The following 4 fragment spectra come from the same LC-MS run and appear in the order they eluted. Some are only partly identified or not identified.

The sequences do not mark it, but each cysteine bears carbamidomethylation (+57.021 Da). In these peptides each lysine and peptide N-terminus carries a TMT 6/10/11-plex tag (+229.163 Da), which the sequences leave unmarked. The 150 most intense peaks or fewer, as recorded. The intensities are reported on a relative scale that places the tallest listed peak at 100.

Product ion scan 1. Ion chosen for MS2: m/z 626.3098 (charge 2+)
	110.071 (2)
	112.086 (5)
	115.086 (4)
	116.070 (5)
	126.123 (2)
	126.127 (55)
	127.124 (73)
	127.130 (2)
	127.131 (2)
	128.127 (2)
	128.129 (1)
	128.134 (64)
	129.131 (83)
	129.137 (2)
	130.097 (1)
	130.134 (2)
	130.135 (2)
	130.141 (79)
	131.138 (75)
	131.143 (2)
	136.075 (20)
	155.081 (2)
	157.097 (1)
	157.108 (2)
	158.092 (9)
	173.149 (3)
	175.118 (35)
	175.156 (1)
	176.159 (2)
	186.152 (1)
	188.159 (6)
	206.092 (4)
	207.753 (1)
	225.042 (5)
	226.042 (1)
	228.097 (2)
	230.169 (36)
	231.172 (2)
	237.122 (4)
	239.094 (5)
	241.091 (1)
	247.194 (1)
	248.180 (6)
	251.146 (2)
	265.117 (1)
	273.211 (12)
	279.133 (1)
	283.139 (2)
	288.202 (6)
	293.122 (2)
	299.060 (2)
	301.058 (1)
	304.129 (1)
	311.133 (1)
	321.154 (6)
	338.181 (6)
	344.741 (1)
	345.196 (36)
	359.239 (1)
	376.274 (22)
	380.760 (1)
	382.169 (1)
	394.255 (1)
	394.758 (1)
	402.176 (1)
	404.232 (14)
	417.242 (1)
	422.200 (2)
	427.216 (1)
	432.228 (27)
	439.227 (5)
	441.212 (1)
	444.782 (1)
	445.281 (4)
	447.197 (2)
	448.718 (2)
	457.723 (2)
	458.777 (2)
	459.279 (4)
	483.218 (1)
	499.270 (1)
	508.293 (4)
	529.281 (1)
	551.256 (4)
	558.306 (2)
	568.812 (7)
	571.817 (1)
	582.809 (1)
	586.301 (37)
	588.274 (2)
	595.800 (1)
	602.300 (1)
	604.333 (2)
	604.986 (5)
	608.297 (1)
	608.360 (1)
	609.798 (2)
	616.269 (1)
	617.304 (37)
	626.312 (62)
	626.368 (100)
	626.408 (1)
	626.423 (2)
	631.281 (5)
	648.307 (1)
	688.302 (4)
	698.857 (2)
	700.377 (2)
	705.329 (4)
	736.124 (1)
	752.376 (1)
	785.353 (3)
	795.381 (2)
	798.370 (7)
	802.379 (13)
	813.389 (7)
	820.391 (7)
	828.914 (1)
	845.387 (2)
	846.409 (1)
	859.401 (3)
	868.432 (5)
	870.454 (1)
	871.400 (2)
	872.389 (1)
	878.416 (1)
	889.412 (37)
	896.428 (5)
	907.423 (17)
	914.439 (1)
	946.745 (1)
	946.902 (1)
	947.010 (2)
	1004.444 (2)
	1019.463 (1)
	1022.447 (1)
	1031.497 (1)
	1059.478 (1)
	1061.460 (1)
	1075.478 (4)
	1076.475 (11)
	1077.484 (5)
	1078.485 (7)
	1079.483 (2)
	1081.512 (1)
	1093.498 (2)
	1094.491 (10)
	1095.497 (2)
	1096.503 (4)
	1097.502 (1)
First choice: DSPGP[Oxidation]NTYR
Match confidence: 0.65
Observed mass: 1250.605 Da
Peak labels: 129.13 = reporter ion, 130.14 = reporter ion, 131.14 = reporter ion, 127.12 = reporter ion, 128.13 = reporter ion, 626.31 = prec^2, 126.13 = reporter ion, 889.41 = y8-H2O, 617.30 = prec-H2O^2, 586.30 = b4, 345.20 = b1, 230.17 = intact tag, 175.12 = y1, 432.23 = b2, 136.08 = immonium Y, 907.42 = y8, 404.23 = a2, 802.38 = y7-H2O, 158.09 = y1-NH3, 813.39 = b6, 820.39 = y7, 338.18 = y2, 321.15 = y2-NH3, 112.09 = immonium R-NH3, 439.23 = y3, 896.43 = b7-H2O, 237.12 = int. TY-CO, 705.33 = y6-H2O, 131.14 = reporter ion, 795.38 = b6-H2O, 228.10 = int. P[Oxidation]N, 558.31 = a4, 127.13 = reporter ion, 130.14 = reporter ion, 129.14 = reporter ion, 126.12 = reporter ion, 155.08 = int. PG, 157.11 = y1-H2O, 130.13 = reporter ion, 128.13 = reporter ion, 422.20 = y3-NH3, 127.13 = reporter ion, 231.17 = intact tag isotope, 265.12 = int. TY, 128.13 = reporter ion, 529.28 = b3, 483.22 = int. PGP[Oxidation]NT, 648.31 = y5-H2O, 914.44 = b7, 382.17 = int. PGP[Oxidation]N

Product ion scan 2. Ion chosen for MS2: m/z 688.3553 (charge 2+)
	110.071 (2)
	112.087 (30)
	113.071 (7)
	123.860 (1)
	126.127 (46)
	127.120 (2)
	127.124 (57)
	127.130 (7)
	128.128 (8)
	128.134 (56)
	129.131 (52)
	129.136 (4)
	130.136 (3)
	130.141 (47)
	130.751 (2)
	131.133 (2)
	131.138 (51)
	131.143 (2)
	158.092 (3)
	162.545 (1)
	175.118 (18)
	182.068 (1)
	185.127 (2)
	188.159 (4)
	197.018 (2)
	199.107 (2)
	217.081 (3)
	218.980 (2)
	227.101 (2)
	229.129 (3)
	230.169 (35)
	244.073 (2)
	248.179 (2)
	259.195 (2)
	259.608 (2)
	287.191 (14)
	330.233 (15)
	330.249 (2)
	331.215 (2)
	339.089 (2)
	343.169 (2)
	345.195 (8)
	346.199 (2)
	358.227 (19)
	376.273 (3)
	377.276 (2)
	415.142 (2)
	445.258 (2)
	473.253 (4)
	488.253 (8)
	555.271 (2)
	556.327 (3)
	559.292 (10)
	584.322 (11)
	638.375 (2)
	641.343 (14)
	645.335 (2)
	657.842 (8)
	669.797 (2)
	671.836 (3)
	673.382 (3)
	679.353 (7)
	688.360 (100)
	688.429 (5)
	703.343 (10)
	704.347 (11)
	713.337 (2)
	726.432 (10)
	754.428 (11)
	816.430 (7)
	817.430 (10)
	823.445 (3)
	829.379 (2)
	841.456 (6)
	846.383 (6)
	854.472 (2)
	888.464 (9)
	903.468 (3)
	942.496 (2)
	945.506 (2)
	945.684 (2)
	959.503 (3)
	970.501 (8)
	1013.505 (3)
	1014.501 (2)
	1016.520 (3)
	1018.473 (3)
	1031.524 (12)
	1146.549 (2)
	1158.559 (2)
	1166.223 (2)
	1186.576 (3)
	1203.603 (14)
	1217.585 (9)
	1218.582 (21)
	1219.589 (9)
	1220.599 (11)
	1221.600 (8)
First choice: no peptide assigned
Observed mass: 1374.696 Da

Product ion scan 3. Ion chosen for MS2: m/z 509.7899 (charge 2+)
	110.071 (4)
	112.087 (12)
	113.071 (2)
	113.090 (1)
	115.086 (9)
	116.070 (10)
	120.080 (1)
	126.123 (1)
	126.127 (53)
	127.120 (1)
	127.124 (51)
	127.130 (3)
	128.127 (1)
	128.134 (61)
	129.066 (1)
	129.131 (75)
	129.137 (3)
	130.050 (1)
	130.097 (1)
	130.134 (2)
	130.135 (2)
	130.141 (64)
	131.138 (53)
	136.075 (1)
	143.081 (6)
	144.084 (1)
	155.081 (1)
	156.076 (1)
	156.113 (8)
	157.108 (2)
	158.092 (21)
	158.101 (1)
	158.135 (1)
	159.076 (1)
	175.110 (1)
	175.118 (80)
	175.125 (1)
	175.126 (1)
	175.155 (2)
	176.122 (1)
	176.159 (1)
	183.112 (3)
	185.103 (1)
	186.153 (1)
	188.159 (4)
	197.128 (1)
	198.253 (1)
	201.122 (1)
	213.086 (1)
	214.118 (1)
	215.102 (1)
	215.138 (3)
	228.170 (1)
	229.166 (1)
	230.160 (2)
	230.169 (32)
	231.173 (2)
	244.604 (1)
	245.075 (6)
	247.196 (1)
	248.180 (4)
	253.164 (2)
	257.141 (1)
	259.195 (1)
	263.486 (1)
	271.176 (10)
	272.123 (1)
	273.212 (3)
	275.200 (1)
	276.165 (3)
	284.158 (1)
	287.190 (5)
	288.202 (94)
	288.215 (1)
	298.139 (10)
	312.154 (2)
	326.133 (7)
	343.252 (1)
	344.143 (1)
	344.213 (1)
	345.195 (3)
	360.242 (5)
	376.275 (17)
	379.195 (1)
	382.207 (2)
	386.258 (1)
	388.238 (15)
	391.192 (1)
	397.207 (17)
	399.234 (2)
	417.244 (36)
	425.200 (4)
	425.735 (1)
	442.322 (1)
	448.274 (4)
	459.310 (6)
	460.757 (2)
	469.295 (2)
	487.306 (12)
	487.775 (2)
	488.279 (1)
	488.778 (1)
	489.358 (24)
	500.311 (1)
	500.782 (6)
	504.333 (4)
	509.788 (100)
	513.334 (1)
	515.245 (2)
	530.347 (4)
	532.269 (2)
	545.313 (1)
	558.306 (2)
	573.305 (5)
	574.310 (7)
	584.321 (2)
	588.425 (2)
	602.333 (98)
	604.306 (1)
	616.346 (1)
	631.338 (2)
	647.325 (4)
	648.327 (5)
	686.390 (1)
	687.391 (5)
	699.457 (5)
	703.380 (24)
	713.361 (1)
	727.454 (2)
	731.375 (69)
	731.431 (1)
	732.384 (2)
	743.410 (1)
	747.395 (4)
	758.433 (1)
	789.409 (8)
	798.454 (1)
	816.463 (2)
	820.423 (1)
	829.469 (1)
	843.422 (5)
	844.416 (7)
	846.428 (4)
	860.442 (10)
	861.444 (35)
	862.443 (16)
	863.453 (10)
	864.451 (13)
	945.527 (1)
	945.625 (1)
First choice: GTVDQ[Deamidated]IR
Match confidence: 0.99
Error: -0.5 ppm
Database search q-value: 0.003
Observed mass: 1017.565 Da
Peak labels: 509.79 = prec^2, 602.33 = b4, 288.20 = y2, 175.12 = y1, 129.13 = reporter ion, 731.38 = b5, 130.14 = reporter ion, 128.13 = reporter ion, 131.14 = reporter ion, 126.13 = reporter ion, 127.12 = reporter ion, 417.24 = y3, 230.17 = intact tag, 703.38 = a5, 158.09 = y1-NH3, 388.24 = b2, 487.31 = b3, 112.09 = immonium R-NH3, 271.18 = y2-NH3, 500.78 = prec-H2O^2, 245.08 = int. DQ[Deamidated], 459.31 = a3, 360.24 = a2, 287.19 = b1, 129.14 = reporter ion, 183.11 = int. TV-H2O, 127.13 = reporter ion, 631.34 = y5, 231.17 = intact tag isotope, 399.23 = y3-H2O, 532.27 = y4, 515.25 = y4-NH3, 130.14 = reporter ion, 469.30 = b3-H2O, 157.11 = y1-H2O, 130.13 = reporter ion, 732.38 = b5 isotope, 584.32 = b4-H2O, 201.12 = int. TV, 127.12 = reporter ion, 713.36 = b5-H2O, 128.13 = reporter ion, 126.12 = reporter ion, 215.10 = int. VD, 259.20 = a1, 113.09 = immonium R-NH3 isotope, 344.14 = int. VDQ[Deamidated]

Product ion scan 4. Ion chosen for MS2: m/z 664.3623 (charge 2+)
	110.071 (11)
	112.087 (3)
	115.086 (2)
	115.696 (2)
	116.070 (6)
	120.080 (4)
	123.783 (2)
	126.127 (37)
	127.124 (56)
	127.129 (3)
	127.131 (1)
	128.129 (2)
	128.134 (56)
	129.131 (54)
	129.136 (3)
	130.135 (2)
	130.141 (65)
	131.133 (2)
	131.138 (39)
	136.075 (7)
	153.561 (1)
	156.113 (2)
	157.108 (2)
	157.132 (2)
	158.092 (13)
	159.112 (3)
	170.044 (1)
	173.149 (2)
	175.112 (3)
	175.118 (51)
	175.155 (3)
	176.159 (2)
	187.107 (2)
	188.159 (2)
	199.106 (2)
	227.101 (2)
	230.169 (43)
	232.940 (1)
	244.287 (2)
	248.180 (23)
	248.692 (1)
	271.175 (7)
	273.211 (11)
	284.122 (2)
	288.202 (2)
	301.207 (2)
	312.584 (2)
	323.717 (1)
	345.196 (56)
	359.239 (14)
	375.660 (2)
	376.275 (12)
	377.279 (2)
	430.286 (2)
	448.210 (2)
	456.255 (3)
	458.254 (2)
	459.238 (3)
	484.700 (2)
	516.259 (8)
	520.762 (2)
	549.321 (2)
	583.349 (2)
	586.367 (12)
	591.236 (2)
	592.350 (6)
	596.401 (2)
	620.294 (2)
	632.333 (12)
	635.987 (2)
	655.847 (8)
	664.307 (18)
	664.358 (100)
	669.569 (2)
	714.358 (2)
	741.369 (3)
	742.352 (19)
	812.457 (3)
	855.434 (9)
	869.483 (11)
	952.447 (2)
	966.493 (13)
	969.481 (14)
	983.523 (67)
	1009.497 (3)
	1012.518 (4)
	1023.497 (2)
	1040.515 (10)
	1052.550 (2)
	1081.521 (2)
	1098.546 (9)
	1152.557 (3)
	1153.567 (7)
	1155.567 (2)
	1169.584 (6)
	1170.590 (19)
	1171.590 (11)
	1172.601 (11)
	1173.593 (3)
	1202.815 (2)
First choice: N[Deamidated]NGPELNAIR
Match confidence: 0.99
Error: +0.4 ppm
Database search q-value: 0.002
Observed mass: 1326.710 Da
Peak labels: 664.36 = prec^2, 983.52 = y9, 130.14 = reporter ion, 345.20 = b1, 128.13 = reporter ion, 127.12 = reporter ion, 129.13 = reporter ion, 175.12 = y1, 230.17 = intact tag, 131.14 = reporter ion, 126.13 = reporter ion, 742.35 = b5, 359.24 = y3, 969.48 = b7, 158.09 = y1-NH3, 966.49 = y9-NH3, 586.37 = y5, 869.48 = y8, 1040.52 = b8, 855.43 = b6, 655.85 = prec-NH3^2, 516.26 = b3, 271.18 = y2-NH3, 1012.52 = a8, 129.14 = reporter ion, 459.24 = b2, 127.13 = reporter ion, 812.46 = y7, 456.26 = y4-NH3, 112.09 = immonium R-NH3, 714.36 = a5, 1023.50 = b8-NH3, 128.13 = reporter ion, 227.10 = int. PE, 952.45 = b7-NH3, 131.13 = reporter ion, 157.11 = y1-H2O, 288.20 = y2, 130.14 = reporter ion, 284.12 = int. GPE, 199.11 = int. PE-CO, 127.13 = reporter ion

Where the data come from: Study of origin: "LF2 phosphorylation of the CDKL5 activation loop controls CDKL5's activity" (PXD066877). Source organism: Chlamydomonas reinhardtii. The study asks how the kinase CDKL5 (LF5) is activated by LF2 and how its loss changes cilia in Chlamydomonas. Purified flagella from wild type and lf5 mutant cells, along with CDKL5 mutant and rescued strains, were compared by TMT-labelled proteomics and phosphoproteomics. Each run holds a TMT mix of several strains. Enzyme used for proteolysis: trypsin. Fragmentation type: HCD.